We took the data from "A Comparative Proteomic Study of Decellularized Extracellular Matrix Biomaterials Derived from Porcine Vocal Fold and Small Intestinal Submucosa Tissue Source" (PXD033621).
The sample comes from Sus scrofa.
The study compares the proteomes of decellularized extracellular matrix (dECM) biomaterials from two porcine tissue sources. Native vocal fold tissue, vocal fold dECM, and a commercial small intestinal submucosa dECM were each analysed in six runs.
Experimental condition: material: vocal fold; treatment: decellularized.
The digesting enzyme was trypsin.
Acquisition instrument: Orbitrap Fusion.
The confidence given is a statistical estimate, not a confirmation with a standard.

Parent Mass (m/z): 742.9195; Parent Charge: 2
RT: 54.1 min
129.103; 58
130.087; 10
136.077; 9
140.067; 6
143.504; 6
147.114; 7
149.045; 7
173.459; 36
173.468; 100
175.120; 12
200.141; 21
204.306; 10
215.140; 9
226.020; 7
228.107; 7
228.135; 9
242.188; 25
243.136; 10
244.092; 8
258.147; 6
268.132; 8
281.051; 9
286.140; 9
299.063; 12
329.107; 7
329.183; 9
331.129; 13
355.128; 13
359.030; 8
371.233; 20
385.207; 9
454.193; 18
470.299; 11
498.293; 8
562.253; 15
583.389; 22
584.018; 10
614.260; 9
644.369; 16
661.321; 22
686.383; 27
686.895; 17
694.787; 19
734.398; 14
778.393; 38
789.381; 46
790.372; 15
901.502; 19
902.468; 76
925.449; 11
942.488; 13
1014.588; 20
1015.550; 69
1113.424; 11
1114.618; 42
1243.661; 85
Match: LKEVLLQVEEER
Match probability: 0.99
Modifications: none; Formula: C65H113N17O22; Backbone bonds with an ion: 9 of 11; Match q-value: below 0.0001; Stretches of unproven order: none
Fragment assignments: y1 at 175.120, internal QV-CO at 200.141, internal QV at 228.135, b2 at 242.188, internal KE at 258.147, b3 at 371.233, b4 at 470.299, y4 at 562.253, b5 at 583.389, y5 at 661.321, y11 2+ at 686.383, y6 at 789.381, y7 at 902.468, y8 at 1015.550, y9 at 1114.618, y10 at 1243.661